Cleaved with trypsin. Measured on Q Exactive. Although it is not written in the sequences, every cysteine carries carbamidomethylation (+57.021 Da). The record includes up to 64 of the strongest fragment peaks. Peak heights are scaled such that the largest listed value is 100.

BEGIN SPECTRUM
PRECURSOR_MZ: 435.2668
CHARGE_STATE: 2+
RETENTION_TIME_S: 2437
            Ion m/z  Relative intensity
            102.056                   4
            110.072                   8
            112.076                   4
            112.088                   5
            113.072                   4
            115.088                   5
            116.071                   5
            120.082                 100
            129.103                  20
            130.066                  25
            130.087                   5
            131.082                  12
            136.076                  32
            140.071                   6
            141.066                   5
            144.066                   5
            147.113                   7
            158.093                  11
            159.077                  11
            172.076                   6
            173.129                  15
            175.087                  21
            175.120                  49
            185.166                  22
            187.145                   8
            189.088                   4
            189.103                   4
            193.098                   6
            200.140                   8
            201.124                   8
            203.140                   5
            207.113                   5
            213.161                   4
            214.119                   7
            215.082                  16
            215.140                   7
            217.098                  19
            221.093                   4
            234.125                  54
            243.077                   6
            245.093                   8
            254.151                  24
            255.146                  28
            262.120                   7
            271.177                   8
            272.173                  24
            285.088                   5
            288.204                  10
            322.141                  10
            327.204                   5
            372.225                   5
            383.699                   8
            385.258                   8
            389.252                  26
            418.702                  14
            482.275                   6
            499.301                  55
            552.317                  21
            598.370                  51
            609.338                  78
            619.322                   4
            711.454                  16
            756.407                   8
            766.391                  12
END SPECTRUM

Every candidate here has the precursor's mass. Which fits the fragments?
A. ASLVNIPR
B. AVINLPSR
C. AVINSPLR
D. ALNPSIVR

A, i.e. ASLVNIPR. Matching b and y ions: 7 for A, 1 for B, 3 for C and 1 for D.

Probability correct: 0.99
Assigned peaks: 112.09 = immonium R-NH3, 131.08 = a2+, 141.07 = b2-H2O+, 158.09 = y1-NH3+, 159.08 = b2+, 175.12 = y1+, 254.15 = b3-H2O+, 255.15 = y2-NH3+, 272.17 = y2+, 327.20 = LVN internal, 385.26 = y3+, 482.28 = y4-NH3+, 499.30 = y4+, 598.37 = y5+, 711.45 = y6+
Another precursor seems to contribute: NFGYTLR (2+), giving 262.12 = b2+, 288.20 = y2+, 389.25 = y3+, 552.32 = y4+, 609.34 = y5+, 756.41 = y6+